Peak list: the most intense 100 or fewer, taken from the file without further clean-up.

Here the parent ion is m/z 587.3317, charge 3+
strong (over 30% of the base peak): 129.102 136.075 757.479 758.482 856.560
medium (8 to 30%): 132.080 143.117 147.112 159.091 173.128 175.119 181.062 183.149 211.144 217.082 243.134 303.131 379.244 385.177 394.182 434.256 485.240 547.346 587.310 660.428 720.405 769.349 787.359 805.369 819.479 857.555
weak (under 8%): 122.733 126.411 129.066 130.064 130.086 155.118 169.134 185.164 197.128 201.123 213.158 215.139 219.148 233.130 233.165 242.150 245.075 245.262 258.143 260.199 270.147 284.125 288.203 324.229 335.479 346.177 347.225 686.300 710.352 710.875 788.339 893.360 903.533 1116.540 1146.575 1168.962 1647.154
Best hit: QSSSLSNTVVPLLSSLK (99%)
Modified residues: none | Molecular formula: C76H134N20O27 | Error: +0.3 ppm | Cleavages seen: 10 of 16 | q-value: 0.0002 | Protein match: non-specific serine/threonine protein kinase (MEDL_63589, A0A8S3VAQ7) | Organism: Mytilus edulis | Measured neutral mass: 1758.973 Da | Stretches of unproven order: Q1-S3, S4-T8
Ions assigned: 129.102 y1-H2O, 130.086 y1-NH3, 147.112 y1, 260.199 y2, 303.131 b3, 324.229 PLL internal, 347.225 y3, 379.244 y7++, 434.256 y4, 485.240 b5-H2O, 547.346 y5, 660.428 y6, 686.300 b7-H2O, 757.479 y7, 758.482 y7 13C, 787.359 b8-H2O, 788.339 b8-NH3, 805.369 b8, 856.560 y8

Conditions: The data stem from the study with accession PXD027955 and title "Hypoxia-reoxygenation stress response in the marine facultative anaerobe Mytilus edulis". Taxonomy: Mytilus edulis. Conditions of this sample: material: digestive gland mitochondria; extract: phosphoprotein enrichment; treatment: hypoxia-reoxygenation (10 min anoxia, 15 min reoxygenation). Cleavage enzyme: trypsin. The spectra were recorded on Q Exactive.